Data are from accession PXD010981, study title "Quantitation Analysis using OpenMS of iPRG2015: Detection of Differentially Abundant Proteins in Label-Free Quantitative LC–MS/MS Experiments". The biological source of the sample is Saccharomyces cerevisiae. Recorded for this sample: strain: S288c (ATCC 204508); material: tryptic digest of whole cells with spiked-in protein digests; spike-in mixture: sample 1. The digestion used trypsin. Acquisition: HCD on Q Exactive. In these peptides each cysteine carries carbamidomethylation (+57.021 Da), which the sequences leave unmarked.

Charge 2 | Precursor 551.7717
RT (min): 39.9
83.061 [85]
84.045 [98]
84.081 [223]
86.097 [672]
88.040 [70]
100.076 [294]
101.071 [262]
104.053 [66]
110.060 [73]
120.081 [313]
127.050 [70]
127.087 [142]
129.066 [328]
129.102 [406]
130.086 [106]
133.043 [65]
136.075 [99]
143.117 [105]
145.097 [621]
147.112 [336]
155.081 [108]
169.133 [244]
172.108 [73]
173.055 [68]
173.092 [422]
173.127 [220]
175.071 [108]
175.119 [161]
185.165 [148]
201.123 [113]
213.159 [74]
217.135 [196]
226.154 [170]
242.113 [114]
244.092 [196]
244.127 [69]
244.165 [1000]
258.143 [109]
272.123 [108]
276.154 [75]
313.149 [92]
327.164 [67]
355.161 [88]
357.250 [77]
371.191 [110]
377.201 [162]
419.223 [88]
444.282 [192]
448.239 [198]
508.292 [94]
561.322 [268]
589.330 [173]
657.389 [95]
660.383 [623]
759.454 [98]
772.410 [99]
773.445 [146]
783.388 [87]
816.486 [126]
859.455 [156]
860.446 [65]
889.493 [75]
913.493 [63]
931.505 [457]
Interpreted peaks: 147.112 -> y1 +K, 244.165 -> y2 +P, 357.250 -> y3 +L, 444.282 -> y4 +S, 657.389 -> y6 +NV, 772.410 -> y7 +D, 859.455 -> y8 +S, 129.066 -> b2 +AG, 244.092 -> b3 +D, 129.102 -> y1-H2O, 130.086 -> y1-NH3, 226.154 -> y2-H2O, 101.071 -> a2, 84.081 -> imm(K-NH3), 86.097 -> imm(L/I), 88.040 -> imm(D)
Call: AGDSDNVSLPK (99%)
Elemental formula: C45H75N13O19
Calculated monoisotopic mass: 1101.5302 Da
Precursor error: -1.2 ppm
Matched intensity: 37%
Cleavages seen: 8 of 10
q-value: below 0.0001